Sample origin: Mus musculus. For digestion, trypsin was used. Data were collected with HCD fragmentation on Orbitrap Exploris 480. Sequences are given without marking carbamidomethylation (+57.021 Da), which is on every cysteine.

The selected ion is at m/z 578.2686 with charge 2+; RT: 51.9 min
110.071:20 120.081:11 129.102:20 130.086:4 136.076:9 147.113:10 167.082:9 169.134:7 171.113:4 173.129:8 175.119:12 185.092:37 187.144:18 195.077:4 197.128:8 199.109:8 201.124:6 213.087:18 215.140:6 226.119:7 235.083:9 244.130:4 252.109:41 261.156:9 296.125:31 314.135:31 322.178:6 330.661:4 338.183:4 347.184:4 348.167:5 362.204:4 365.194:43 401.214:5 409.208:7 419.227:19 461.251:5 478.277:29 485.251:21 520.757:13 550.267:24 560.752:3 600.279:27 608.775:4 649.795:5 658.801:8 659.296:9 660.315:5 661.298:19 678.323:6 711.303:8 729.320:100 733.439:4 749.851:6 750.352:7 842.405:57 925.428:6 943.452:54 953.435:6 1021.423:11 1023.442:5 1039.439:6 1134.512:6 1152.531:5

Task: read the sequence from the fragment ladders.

A precursor at m/z 578.2686 with charge 2+ means a neutral mass of 1154.523 Da.

Take water plus a proton (19.018) as the start and read the y series from the C-terminus:
y1 175.119: +156.101 = R
y2 338.183: +163.064 = Y
y3 485.251: +147.068 = F
y4 600.279: +115.028 = D
y5 729.320: +129.041 = E
y6 842.405: +113.085 = L/I
y7 943.452: +101.047 = T
Intact peptide (MH+) less the final y ion: 212.08 = a gap that may be D + P (this step gives no order)

b series from the N-terminal end, starting value H+ (1.007):
b2 213.087: +212.080 = a gap that may be D + P (this step gives no order)
b3 314.135: +101.048 = T

Partial sequence: [gap 212.080]TLEDFYR. L stands for leucine or isoleucine, which have the same mass.

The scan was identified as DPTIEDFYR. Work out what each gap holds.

212.080: DP, 212.080 by calculation
The peptide's calculated mass is 1154.524 Da.

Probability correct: 99%
What each peak is:
120.081	imm F
136.076	imm Y
171.113	internal-PT-CO
175.119	y1
185.092	a2
187.144	internal-TI-CO
195.077	b2-H2O
197.128	internal-TI-H2O
199.109	internal-PT
213.087	b2
215.140	internal-TI
296.125	b3-H2O
314.135	b3
338.183	y2
409.208	b4-H2O
485.251	y3
520.757	y8^2
600.279	y4
729.320	y5
842.405	y6
943.452	y7